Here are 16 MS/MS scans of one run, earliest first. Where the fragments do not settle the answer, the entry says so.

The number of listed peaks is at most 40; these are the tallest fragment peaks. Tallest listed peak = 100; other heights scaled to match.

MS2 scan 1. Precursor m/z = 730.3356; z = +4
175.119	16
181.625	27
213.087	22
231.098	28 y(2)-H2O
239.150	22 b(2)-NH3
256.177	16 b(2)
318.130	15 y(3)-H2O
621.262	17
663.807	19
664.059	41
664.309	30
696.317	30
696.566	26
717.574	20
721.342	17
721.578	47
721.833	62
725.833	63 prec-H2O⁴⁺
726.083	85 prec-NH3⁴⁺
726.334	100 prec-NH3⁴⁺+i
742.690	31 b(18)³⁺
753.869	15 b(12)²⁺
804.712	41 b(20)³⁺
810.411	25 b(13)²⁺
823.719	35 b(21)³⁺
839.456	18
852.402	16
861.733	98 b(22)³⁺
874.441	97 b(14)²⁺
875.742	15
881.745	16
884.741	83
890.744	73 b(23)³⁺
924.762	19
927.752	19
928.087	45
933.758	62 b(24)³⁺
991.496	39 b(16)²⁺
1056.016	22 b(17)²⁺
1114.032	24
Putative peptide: VRPPQEEQEREQLQPHEN(deam)GEGNSET
Match confidence: 0.70
Runners-up: VRPPQEEQEREQLQPHENGEGN(deam)SET (confidence 0.20)
The doubt is over which residue is modified.
Observed mass: 2917.313 Da

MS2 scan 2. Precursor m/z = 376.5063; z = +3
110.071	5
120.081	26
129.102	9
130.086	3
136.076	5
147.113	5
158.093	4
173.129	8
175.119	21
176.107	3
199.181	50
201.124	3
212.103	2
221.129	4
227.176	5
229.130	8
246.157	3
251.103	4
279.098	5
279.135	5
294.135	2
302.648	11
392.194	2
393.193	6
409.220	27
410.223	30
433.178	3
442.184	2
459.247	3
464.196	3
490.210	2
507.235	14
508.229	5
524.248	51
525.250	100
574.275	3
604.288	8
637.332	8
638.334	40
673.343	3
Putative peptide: none found
Observed mass: 1126.497 Da

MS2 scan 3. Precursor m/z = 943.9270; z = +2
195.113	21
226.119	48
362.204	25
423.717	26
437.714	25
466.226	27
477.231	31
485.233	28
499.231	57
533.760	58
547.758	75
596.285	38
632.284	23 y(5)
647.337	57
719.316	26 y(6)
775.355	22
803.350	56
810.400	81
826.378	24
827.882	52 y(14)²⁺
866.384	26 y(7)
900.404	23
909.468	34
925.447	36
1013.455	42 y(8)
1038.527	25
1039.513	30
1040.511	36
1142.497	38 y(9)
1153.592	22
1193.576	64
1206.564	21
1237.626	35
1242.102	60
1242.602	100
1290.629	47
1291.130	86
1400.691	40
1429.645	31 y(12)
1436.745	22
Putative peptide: MTPQSSLEFFSPEAC(cam)R
Match confidence: 0.90
PTMs: carbamidomethylation on C15; Observed mass: 1885.839 Da

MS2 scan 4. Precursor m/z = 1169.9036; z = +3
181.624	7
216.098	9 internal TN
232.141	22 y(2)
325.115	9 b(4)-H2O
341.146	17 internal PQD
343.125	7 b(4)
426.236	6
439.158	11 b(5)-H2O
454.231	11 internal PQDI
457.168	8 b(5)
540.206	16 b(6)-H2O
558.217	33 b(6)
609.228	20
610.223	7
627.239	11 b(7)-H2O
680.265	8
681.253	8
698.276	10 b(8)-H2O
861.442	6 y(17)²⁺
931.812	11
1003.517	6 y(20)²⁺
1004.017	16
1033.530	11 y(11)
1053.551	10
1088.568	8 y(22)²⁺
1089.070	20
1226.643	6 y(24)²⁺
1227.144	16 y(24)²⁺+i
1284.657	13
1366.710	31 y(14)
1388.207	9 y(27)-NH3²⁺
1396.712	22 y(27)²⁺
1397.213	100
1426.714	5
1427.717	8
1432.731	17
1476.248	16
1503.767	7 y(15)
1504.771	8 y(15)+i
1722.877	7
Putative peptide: SN(-nh3)GTNTSAPQDIYAVNGIAFHPVHGTLATVGSDGR
Match confidence: 0.35
Observed mass: 3506.689 Da

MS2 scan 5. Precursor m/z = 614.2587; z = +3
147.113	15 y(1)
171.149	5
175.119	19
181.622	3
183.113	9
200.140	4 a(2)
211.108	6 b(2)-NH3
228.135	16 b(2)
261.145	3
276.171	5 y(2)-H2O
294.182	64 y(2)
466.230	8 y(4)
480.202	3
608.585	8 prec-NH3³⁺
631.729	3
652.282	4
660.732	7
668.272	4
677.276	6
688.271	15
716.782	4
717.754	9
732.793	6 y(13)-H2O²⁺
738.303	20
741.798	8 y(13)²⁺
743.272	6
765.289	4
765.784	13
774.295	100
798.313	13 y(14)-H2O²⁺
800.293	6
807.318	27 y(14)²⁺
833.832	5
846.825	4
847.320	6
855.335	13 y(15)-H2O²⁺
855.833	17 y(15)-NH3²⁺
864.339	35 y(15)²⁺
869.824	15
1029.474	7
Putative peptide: LNMEAINYMAADGDFK with a calcium ion in place of two protons (+37.947 Da); the site is not settled
Match confidence: 0.40
Observed mass: 1839.754 Da

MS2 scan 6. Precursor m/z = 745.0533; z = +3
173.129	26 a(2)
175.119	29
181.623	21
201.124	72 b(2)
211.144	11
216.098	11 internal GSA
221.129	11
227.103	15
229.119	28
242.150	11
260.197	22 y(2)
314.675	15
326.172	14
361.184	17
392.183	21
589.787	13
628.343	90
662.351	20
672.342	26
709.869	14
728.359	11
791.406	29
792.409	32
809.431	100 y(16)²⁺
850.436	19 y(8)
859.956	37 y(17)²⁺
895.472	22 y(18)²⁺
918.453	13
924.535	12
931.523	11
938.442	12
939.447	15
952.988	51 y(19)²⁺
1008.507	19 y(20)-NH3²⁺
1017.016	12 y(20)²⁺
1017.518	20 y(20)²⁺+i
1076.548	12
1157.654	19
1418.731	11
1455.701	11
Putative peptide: VTQDATPGSALDKVTASLCDLK
Match confidence: 0.90
PTMs: none; Observed mass: 2232.138 Da

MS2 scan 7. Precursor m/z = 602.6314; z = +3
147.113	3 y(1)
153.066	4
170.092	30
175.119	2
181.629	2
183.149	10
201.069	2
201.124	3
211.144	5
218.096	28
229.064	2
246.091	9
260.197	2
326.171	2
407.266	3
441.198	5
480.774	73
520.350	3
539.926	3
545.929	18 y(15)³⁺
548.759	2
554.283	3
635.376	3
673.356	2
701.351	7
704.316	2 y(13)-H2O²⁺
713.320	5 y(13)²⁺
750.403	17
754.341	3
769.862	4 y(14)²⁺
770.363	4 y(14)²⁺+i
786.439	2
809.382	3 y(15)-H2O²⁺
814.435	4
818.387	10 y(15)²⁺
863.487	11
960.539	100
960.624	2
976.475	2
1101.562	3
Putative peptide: GLPLVDDGGWNTVPISK with a calcium ion in place of two protons (+37.947 Da) (unlocalised)
Match confidence: 0.40
Observed mass: 1804.872 Da

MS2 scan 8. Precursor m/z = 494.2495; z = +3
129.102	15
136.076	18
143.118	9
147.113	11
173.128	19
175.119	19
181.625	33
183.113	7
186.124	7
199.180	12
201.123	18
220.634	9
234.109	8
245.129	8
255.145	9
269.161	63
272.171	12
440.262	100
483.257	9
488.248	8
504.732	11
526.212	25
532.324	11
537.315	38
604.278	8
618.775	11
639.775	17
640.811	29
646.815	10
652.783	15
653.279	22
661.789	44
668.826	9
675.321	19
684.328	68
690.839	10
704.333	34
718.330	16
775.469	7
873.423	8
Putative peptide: unknown
Observed mass: 1479.727 Da

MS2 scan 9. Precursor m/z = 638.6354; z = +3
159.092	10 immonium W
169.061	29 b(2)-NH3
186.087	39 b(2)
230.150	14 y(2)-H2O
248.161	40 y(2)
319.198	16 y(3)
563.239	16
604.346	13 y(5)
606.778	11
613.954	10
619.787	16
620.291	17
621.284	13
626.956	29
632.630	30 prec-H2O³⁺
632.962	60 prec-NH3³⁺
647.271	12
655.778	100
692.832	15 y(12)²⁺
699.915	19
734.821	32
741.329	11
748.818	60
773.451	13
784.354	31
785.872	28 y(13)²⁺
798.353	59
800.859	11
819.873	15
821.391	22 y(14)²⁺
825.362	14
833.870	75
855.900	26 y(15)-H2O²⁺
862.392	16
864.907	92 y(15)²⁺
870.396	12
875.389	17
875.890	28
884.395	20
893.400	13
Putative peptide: GQSAWFLPAQADWVATK with a calcium ion in place of two protons (+37.947 Da); the site is not settled
Match confidence: 0.40
Observed mass: 1912.884 Da

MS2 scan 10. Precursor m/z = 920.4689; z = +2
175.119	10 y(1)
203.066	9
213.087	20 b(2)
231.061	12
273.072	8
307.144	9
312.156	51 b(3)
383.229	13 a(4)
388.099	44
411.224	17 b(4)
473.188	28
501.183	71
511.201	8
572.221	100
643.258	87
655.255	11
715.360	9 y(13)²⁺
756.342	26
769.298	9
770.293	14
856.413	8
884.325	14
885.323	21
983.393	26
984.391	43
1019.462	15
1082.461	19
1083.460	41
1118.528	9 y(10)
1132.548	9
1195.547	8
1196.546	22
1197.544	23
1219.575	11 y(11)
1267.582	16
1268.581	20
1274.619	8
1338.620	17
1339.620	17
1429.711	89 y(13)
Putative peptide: PDVVPITGEVYSGFGFR
Match confidence: 0.90
PTMs: none; Observed mass: 1838.923 Da

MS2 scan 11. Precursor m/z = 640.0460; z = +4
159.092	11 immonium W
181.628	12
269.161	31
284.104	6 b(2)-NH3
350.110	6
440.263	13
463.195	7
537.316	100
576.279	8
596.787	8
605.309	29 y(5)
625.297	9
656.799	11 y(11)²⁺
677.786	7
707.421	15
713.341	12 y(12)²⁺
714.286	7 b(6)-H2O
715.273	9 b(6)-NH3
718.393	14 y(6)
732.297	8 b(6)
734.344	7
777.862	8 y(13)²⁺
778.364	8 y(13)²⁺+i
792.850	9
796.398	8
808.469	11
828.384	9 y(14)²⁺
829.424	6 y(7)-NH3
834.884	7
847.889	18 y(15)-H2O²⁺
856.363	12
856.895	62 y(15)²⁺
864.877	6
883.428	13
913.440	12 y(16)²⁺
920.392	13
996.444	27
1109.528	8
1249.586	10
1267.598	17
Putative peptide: WNTDNTLGTEIAIEDQIC(cam)QGLK plus a calcium ion in place of two protons (+37.947 Da), site not determined
Match confidence: 0.40
Observed mass: 2556.155 Da

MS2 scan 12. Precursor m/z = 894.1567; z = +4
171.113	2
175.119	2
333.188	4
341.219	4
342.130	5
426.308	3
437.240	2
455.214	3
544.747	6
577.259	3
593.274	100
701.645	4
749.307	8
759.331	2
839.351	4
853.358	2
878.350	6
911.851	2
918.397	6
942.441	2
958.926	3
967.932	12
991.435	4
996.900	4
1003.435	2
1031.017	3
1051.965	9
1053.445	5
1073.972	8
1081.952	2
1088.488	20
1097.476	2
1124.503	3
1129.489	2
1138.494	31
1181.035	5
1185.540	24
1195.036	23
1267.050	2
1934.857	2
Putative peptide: no reliable match
Observed mass: 3572.598 Da

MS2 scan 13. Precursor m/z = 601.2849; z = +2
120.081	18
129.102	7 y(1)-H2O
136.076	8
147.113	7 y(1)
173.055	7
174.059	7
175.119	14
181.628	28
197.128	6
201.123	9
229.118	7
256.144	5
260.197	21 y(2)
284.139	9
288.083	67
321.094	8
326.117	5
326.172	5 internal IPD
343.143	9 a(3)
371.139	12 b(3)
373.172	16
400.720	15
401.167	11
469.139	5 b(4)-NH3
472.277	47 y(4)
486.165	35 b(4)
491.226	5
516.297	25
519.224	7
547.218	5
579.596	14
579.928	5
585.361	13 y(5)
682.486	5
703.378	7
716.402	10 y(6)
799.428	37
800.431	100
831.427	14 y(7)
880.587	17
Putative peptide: C(cam)N(-nh3)LDMIPDLK
Match confidence: 0.75
Observed mass: 1200.555 Da

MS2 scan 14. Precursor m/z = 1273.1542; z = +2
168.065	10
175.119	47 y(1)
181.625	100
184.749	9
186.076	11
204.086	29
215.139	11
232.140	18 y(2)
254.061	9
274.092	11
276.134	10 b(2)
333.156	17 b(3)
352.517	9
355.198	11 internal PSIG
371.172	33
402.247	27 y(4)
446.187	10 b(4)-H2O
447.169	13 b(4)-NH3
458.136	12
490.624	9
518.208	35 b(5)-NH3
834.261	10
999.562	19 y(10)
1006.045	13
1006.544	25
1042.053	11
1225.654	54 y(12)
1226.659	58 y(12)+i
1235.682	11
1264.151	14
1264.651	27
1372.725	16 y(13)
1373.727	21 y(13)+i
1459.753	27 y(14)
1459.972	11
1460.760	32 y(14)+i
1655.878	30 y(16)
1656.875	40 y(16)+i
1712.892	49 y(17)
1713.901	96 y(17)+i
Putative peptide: QFGMAPSIGPVSFPEAQEGLVGIGR selected as M+1
Match confidence: 0.90
PTMs: none; Observed mass: 2544.294 Da (M+1 peak)

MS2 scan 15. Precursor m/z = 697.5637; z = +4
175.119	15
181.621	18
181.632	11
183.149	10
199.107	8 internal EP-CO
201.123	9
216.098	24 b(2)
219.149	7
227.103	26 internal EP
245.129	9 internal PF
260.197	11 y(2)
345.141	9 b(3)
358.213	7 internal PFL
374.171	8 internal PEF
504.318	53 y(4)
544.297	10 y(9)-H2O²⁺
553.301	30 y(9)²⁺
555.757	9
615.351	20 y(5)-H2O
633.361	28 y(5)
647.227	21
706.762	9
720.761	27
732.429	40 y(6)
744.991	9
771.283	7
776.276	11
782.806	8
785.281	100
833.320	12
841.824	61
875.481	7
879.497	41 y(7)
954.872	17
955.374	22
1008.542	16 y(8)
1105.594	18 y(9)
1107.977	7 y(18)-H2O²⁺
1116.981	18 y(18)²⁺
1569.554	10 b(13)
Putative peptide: SQEPLPDDDEEFELPEFVEPFLK with a calcium ion in place of two protons (+37.947 Da); the site is not settled
Match confidence: 0.90
Observed mass: 2786.226 Da

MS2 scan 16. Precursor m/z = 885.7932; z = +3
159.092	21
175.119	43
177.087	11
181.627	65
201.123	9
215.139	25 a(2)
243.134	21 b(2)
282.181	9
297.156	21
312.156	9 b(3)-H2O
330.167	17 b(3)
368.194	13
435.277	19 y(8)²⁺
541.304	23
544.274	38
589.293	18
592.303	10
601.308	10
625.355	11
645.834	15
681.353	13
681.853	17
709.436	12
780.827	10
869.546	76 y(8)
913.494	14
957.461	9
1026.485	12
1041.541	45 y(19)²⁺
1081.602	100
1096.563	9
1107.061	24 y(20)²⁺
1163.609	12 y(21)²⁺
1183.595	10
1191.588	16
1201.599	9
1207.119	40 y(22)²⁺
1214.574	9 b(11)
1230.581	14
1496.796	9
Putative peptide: LESLMGSVDLFSEENIPSLVNVLK with a sodium ion in place of a proton (+21.982 Da) (unlocalised)
Match confidence: 0.40
Observed mass: 2654.358 Da

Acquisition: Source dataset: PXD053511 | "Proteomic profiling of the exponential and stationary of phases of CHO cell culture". Sample organism: Cricetulus griseus. Recorded for this sample: strain: CHO-K1GS (non-antibody producing); material: cell pellet; medium: CD FortiCHO with 4 mM L-glutamine; treatment: cycloheximide before harvest; dose: 100 µg/ml for 5 min; time: 96 h (exponential phase). Proteolytic enzyme: trypsin. Fragmentation: HCD; instrument: Orbitrap Eclipse.